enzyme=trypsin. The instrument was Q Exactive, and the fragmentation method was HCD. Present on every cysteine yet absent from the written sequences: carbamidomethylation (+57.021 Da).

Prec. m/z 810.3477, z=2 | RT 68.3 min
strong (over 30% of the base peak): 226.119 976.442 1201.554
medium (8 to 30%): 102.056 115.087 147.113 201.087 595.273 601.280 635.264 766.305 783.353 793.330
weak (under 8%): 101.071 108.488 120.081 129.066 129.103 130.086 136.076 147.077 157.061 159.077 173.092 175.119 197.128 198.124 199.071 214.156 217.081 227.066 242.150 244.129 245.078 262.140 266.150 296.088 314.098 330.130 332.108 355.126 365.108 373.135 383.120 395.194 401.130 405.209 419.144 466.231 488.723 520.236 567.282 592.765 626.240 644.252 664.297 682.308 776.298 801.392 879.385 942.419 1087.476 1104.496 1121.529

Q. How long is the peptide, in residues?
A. It has 14 residues.

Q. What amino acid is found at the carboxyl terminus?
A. The residue is arginine (R).

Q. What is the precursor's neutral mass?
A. 1618.681 Da, found by subtracting 1.00728 from the m/z and multiplying the difference by 2.

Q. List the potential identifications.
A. EDSSPQPLMDDTER
Probability correct: 0.99

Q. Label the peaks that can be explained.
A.
101.07 → Q immonium
102.06 → a1
175.12 → y1
198.12 → PQ-CO internal
217.08 → a2
226.12 → PQ internal
227.07 → b2-H2O
245.08 → b2
314.10 → b3-H2O
332.11 → b3
401.13 → b4-H2O
405.21 → y3
419.14 → b4
488.72 → y8(2+)
520.24 → y4
592.77 → y10-NH3(2+)
601.28 → y10(2+)
626.24 → b6-H2O
635.26 → y5
644.25 → b6
766.31 → y6
879.39 → y7
976.44 → y8
1087.48 → y9-NH3
1104.50 → y9
1201.55 → y10

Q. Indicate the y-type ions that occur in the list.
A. y1, y3, y4, y5, y6, y7, y8, y9 and y10.

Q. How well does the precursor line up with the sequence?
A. The expected m/z is 810.3463, making the error +1.7 ppm.